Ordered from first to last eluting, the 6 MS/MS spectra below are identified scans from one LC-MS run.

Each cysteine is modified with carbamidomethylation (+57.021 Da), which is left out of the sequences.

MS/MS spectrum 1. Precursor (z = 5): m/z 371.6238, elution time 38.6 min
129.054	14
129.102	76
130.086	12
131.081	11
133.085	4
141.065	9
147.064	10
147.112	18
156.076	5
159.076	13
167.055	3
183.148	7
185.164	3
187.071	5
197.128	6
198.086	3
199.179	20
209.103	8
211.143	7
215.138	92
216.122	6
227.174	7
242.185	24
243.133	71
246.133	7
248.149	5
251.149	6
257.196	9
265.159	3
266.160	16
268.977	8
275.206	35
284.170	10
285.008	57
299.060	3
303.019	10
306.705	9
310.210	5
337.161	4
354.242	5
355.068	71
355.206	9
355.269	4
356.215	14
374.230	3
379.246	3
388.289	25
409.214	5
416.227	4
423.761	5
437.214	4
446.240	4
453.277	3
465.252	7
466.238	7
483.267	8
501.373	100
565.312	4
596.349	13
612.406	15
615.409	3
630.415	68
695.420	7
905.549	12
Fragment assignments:
y1+ +K	147.11
y2+ +H	284.17
y3+ +A	355.21
y4+ +Q	483.27
y5+ +I	596.35
y6+ +V	695.42
y8+ +PL	905.55
y8++	453.28
b2+ +IL	227.17
y1-H2O+	129.10
y1-NH3+	130.09
y2-H2O+	266.16
y4-H2O+	465.25
y4-NH3+	466.24
a2+	199.18
Likeliest peptide: ILGTGELHKPLVIQAHK
Assignment confidence: good, 90%
Runners-up: none close
Modifications: none
Protein's organism: Nitrospira moscoviensis

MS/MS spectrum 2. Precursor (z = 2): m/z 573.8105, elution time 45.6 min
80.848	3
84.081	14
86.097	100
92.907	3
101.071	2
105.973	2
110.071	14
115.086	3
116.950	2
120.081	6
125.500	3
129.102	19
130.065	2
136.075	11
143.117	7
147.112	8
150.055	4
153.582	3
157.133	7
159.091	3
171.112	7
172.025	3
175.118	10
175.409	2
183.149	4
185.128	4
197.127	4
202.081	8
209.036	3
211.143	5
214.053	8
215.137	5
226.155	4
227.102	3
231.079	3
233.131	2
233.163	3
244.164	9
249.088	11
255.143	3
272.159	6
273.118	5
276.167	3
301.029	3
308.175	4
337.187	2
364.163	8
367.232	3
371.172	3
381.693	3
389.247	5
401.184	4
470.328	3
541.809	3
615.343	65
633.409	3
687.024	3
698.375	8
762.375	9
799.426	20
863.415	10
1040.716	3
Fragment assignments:
y1+ +R	175.12
y2+ +T	276.17
y3+ +I	389.25
y5+ +PE	615.34
y5++	308.18
y6+ +M[Oxidation]	762.38
y6++	381.69
b2+ +LG	171.11
y6-CH4SO+	698.38
y7-CH4SO+	799.43
b4-H2O+	367.23
a2+	143.12
parent-CH4SO++	541.81
int IT-H2O	197.13
int IT	215.14
int PE	227.10
int TM[Oxidation]-H2O	231.08
int TM[Oxidation]	249.09
int GIT	272.16
immonium L/I	86.10
Likeliest peptide: LGITM[Oxidation]PEITR
Assignment confidence: firm, 99%
Runners-up: none close
Modifications: oxidation on M5
Protein's organism: Nitrospira moscoviensis

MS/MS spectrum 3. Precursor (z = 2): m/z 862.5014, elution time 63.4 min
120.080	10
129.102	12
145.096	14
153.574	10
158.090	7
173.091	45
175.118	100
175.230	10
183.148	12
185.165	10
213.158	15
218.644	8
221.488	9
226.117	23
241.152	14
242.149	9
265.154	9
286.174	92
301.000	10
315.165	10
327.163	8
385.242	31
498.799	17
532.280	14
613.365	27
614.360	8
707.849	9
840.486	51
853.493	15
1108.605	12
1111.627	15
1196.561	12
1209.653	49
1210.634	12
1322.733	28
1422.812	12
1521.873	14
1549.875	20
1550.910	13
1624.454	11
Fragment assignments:
y1+ +R	175.12
y5+	613.37
y8++ +NIR	498.80
b2+ +TA	173.09
b3+ +L	286.17
b4+ +V	385.24
b14+	1549.88
y1-NH3+	158.09
y9-NH3+	1108.61
y10-NH3+	1209.65
y11-NH3+	1322.73
a2+	145.10
parent-H2O++	853.49
int LV-CO	185.17
int LV	213.16
Likeliest peptide: TALVITENIRPVLER
Assignment confidence: good, 90%
Runners-up: none close
Modifications: none
Protein's organism: Nitrospira moscoviensis

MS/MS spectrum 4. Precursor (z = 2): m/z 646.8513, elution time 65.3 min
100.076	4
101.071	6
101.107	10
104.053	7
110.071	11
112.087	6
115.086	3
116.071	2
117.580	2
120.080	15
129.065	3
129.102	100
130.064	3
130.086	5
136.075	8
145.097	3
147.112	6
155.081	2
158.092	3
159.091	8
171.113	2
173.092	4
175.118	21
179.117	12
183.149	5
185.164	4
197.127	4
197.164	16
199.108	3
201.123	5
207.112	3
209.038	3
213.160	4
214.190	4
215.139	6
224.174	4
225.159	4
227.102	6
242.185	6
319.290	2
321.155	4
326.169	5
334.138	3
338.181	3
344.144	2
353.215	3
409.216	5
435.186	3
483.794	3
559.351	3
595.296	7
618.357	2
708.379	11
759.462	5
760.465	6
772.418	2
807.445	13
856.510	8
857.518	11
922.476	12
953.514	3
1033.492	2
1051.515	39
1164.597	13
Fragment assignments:
y1+ +R	175.12
y2+ +Y	338.18
y3+ +A	409.22
y4+ +W	595.30
y5+ +L	708.38
y6+ +V	807.45
y7+ +D	922.48
y8+ +E	1051.52
y9+ +I	1164.60
b2+ +KI	242.19
y1-NH3+	158.09
y2-NH3+	321.16
b2-H2O+	224.17
b2-NH3+	225.16
b3-H2O+	353.22
a1+	101.11
a2+	214.19
int EDV	344.14
immonium R-NH3	112.09
immonium Y	136.08
immonium W	159.09
Likeliest peptide: KIEDVLWAYR
Assignment confidence: firm, 99%
Runners-up: none close
Modifications: none
Protein's organism: Nitrospira moscoviensis

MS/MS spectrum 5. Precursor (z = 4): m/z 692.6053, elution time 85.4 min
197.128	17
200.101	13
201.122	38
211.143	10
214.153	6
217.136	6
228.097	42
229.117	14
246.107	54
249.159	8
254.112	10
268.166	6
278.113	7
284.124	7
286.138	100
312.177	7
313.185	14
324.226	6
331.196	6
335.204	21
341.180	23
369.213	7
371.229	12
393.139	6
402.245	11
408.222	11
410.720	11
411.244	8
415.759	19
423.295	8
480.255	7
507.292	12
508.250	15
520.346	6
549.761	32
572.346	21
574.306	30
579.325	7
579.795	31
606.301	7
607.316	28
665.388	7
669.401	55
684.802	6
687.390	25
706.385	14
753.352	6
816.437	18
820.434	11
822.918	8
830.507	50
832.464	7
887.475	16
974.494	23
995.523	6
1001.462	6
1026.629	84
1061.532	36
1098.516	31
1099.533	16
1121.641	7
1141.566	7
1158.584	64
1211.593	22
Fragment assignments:
y2+ +HR	312.18
y3+ +V	411.24
y4+ +Y	574.31
y5+ +I	687.39
y6+ +E	816.44
y7+ +A	887.48
y8+ +S	974.49
y9+ +S	1061.53
y10+ +P	1158.58
y10++	579.80
b3+ +GLD	286.14
y10-NH3+	1141.57
int SSA-H2O	228.10
int SSA	246.11
int VVN	313.19
int NYD	393.14
int PSVSH	508.25
int PSVSHV	607.32
Likeliest peptide: GLDIPSVSHVVNYDLPSSAEIYVHR
Assignment confidence: good, 90%
Runners-up: none close
Modifications: none
Protein's organism: Nitrospira moscoviensis

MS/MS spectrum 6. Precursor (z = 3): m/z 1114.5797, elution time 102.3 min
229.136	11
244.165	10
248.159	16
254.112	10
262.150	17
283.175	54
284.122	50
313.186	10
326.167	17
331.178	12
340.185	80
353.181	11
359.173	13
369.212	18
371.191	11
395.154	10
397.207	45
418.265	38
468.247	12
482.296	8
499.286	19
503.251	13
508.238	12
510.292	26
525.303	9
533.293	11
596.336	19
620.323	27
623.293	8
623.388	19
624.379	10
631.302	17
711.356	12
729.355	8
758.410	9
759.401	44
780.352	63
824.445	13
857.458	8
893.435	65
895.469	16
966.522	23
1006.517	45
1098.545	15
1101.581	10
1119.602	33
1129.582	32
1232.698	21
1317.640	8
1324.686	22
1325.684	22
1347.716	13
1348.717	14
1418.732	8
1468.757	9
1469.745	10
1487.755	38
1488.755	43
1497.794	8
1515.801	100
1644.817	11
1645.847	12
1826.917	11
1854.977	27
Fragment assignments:
y2+ +TK	248.16
y4+ +GL	418.27
y5+ +D	533.29
y6+ +S	620.32
y7+ +C	780.35
y8+ +L	893.44
y9+ +L	1006.52
y10+ +L	1119.60
y11+ +L	1232.70
y12+ +D	1347.72
y14+ +PA	1515.80
y14++	758.41
y17+ +PLE	1854.98
b4+	359.17
b8+	729.36
b9+ +K	857.46
b14+	1324.69
b15+ +Y	1487.76
b18+ +PLE	1826.92
y10-H2O+	1101.58
y14-H2O+	1497.79
b15-H2O+	1469.75
a4+	331.18
int PAD	284.12
int PDI	326.17
int PLE	340.19
int PSSV	371.19
int PDIA	397.21
int PSSVK	499.29
int YPLE	503.25
int PADLL	510.29
int PSSVKP	596.34
int PDIAAY	631.30
b14+ M+1	1325.68
y12+ M+1	1348.72
b15+ M+1	1488.76
Likeliest peptide: GLGMPSSVKPDIAAYPLEPADLLLLCSDGLTK
Assignment confidence: firm, 99%
Runners-up: none close
Modifications: only the fixed ones
Protein's organism: Nitrospira moscoviensis

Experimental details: Species sampled: Nitrospira moscoviensis. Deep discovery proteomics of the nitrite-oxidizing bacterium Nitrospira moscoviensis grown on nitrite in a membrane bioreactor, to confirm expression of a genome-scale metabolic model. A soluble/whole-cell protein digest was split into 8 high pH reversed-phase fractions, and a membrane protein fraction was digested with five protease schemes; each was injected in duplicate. The protein sample was treated with trypsin for digestion. Analysis was carried out on Q Exactive.